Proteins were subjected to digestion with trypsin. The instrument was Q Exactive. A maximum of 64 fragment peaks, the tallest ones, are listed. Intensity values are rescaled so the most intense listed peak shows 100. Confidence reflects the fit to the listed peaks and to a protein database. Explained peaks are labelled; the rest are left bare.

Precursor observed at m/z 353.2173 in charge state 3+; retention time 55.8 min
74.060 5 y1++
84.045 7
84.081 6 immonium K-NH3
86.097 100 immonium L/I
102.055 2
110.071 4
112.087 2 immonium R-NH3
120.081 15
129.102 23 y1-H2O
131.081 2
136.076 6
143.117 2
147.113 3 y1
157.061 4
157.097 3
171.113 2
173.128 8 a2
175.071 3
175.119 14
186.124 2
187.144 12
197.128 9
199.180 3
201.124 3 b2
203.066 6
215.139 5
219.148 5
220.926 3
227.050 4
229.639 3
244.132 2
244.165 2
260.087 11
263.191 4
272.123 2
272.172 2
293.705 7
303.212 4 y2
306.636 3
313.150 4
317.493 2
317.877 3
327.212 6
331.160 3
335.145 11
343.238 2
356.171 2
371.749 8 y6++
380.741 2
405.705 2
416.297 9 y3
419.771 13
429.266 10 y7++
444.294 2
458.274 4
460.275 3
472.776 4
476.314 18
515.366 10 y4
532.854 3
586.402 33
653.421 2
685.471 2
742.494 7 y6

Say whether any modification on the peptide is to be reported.
No reportable modification.

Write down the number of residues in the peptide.
Residue count: 9.

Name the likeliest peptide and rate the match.
  SLDINVLRK (very strong, 99%)